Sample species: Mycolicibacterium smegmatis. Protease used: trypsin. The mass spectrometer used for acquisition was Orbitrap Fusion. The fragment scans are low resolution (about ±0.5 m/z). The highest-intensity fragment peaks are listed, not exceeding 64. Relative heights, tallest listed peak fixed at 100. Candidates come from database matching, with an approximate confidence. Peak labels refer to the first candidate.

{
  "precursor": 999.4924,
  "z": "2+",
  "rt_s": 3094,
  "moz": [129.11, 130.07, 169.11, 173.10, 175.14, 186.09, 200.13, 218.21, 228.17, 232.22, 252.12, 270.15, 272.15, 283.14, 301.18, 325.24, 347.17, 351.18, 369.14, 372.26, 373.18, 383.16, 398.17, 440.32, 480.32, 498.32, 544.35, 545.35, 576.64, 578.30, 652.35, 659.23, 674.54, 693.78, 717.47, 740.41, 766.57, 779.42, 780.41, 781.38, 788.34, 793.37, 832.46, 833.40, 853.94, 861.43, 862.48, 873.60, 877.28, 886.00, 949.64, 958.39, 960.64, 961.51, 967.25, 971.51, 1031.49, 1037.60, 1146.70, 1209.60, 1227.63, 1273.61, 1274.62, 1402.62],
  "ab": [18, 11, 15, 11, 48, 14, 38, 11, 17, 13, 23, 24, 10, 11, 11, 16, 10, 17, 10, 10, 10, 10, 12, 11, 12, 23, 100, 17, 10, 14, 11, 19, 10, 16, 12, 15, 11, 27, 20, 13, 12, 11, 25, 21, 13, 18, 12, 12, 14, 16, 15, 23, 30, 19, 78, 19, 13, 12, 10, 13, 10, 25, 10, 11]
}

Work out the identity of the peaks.
- 129.11: y1-H2O+
- 200.13: a2+
- 218.21: y2+
- 228.17: b2+
- 272.15: y3-NH3+
- 325.24: b3+
- 372.26: y4-H2O+
- 480.32: b5-NH3+
- 544.35: y6+
- 545.35: y6+ isotope
- 578.30: b6-H2O+
- 659.23: y7+
- 861.43: y9+
- 862.48: y9+ isotope
- 886.00: y19++
- 1031.49: y11+
- 1273.61: y14+
- 1274.62: y14+ isotope
- 1402.62: y15+

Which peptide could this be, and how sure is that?
NLPATVEGANGLSDDPGTAAK (high)

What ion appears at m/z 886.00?
The ion y19++ gives the peak at m/z 886.00; it corresponds to the last 19 residues (PATVEGANGLSDDPGTAAK), charge 2+.